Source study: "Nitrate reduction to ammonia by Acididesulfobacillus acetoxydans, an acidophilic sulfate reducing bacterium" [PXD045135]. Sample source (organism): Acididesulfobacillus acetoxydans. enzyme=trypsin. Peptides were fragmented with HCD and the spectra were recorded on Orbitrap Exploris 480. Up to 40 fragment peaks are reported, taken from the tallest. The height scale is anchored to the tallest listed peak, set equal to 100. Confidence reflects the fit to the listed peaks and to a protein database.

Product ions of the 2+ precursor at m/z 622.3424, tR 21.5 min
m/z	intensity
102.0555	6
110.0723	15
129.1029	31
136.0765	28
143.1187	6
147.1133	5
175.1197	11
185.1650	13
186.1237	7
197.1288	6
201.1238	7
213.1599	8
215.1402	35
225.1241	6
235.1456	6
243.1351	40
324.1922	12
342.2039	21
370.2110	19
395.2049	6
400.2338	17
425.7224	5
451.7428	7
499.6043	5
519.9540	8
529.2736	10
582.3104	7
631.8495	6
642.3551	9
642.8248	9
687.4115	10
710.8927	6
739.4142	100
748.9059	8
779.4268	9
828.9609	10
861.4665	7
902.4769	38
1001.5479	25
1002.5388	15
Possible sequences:
#1 EIVYPIEPQR (confident, 99%)
Modified residues: none
Elemental formula: C57H90N14O17
Calculated mass: 1242.6608 Da
Precursor mass error: +7.6 ppm
Matched intensity: 68%
Bonds covered: 7 of 9
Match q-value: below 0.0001
From protein: Endonuclease MutS2 (mutS2, A0A8S0XAJ9)
Location: 120-129
Precursor neutral mass: 1242.670 Da
Residues the ladder does not order: E1-I2, P8-Q9
Fragment assignments: 102.0555 [a1] | 136.0765 [imm(Y)] | 175.1197 [y1] | 185.1650 [int(IV-CO)] | 213.1599 [int(IV)] | 215.1402 [a2] | 225.1241 [b2-H2O] | 243.1351 [b2] | 324.1922 [b3-H2O] | 342.2039 [b3] | 370.2110 [y6^2] | 400.2338 [y3] | 451.7428 [y7^2] | 529.2736 [y4] | 642.3551 [y5] | 739.4142 [y6] | 902.4769 [y7] | 1001.5479 [y8]